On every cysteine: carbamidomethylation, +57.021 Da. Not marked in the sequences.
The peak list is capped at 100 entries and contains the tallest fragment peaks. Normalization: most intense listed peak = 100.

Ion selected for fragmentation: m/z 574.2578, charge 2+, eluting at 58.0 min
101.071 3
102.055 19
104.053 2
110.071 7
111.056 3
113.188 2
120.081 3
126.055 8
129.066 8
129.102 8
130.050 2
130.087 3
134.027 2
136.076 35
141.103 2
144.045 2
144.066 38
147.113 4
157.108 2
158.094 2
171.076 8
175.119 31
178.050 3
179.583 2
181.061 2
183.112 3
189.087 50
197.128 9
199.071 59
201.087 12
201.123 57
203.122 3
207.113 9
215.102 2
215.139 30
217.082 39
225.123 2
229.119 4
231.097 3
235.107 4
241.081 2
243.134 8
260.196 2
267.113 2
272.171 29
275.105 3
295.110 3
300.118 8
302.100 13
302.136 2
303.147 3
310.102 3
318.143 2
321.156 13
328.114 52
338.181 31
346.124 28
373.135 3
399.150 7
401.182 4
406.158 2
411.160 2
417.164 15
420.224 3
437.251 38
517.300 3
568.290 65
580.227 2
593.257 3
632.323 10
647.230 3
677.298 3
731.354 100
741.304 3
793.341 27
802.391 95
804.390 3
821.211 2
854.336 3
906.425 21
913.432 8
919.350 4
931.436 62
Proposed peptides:
  DTEAYMVYR [0.99]
Mods: none | Calculated monoisotopic mass: 1146.5016 Da | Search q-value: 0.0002 | Observed mass: 1146.501 Da | Order not fixed by the main ion series: D1-T2
Peak annotations: 102.055 [imm E], 104.053 [imm M], 136.076 [imm Y], 157.108 [y1-H2O], 158.094 [y1-NH3], 175.119 [y1], 189.087 [a2], 199.071 [b2-H2O], 201.087 [internal-EA], 207.113 [internal-AY-CO], 217.082 [b2], 231.097 [internal-TE], 235.107 [internal-AY], 295.110 [internal-YM], 302.136 [internal-TEA], 321.156 [y2-NH3], 328.114 [b3-H2O], 338.181 [y2], 346.124 [b3], 399.150 [b4-H2O], 417.164 [b4], 420.224 [y3-NH3], 437.251 [y3], 568.290 [y4], 580.227 [b5], 731.354 [y5], 802.391 [y6], 931.436 [y7]

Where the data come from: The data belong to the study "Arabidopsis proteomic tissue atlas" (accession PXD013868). Material from Arabidopsis thaliana was analysed. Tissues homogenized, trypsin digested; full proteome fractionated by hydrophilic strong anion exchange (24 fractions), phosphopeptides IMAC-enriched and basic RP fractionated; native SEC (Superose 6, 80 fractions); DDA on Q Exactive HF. The sample: strain: Columbia-0; genotype: wild type. Digestion: trypsin. Spectra were acquired by HCD fragmentation; the instrument was Q Exactive HF.